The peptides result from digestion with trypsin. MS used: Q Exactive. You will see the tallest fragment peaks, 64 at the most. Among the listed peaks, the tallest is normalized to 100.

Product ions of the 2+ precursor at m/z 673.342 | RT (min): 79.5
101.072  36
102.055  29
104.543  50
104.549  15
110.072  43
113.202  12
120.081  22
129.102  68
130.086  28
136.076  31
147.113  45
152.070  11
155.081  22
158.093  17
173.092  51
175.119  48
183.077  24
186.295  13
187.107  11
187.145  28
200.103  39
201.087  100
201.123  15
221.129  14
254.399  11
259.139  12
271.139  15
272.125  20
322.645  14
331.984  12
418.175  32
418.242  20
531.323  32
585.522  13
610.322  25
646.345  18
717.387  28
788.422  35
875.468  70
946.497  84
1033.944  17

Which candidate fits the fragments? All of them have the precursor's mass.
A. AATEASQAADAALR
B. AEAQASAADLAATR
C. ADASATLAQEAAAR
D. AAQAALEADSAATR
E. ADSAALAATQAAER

The answer is B. Counting the matched b and y ions gives 1 for A, 10 for B, 1 for C, 3 for D and 1 for E.

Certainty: 99%
Annotation:
201.087 b2+
946.497 y10+
875.468 y9+
173.092 a2+
175.119 y1+
200.103 int(AQ)
101.072 Q immonium
788.422 y8+
531.323 y5+
102.055 E immonium
717.387 y7+
183.077 b2-H2O+
272.125 b3+
418.242 y4+
646.345 y6+
158.093 y1-NH3+
271.139 int(AQA)
259.139 y2-NH3+